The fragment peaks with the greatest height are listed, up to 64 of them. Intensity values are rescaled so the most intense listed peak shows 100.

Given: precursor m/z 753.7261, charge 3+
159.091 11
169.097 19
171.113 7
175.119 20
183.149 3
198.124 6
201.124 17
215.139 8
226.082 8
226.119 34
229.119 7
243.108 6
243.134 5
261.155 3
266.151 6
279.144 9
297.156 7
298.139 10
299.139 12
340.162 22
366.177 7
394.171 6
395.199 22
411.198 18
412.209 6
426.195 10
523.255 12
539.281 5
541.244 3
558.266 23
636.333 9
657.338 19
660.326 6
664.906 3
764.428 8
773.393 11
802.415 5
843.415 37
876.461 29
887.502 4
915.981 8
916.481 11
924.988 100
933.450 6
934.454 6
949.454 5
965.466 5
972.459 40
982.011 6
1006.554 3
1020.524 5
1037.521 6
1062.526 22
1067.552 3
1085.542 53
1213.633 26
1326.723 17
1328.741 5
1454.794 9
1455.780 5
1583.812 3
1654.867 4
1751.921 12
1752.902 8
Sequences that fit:
#1 APQNPPAEQLKLEWVYGYR (0.99)
Modifications: none
Elemental formula: C105H155N27O29
Calculated monoisotopic mass: 2258.1484 Da
Matched intensity: 79%
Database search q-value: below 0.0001
Source protein: Echinoderm microtubule-associated protein-like 2 (DPMN_101980, A0A9D4LKE9)
Location: 220-238
Protein's organism: Dreissena polymorpha
Neutral mass: 2258.156 Da
Order not shown by the fragments: A1-P2, G17-Y18
Marked peaks: 159.091 (imm. W), 169.097 (b2), 175.119 (y1), 198.124 (internal PQ-CO), 215.139 (internal LE-CO), 226.119 (internal PQ), 243.108 (internal QN), 243.134 (internal LE), 266.151 (internal PPA), 279.144 (b3-H2O), 297.156 (b3), 298.139 (internal PAE), 340.162 (internal PQN), 394.171 (b4-NH3), 395.199 (y3), 411.198 (b4), 523.255 (internal PPAEQ), 539.281 (internal PAEQL), 541.244 (y4-NH3), 558.266 (y4), 636.333 (internal PPAEQL), 657.338 (y5), 843.415 (y6), 876.461 (y14²⁺), 915.981 (y15-H2O²⁺), 916.481 (y15-NH3²⁺), 924.988 (y15²⁺), 933.450 (b9), 934.454 (b9+i), 972.459 (y7), 982.011 (y16²⁺), 1037.521 (y17-NH3²⁺), 1085.542 (y8), 1213.633 (y9), 1326.723 (y10), 1454.794 (y11), 1583.812 (y12), 1654.867 (y13), 1751.921 (y14)

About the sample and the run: The biological material was derived from Dreissena polymorpha. Proteins were subjected to digestion with trypsin. Acquisition was done on Q Exactive.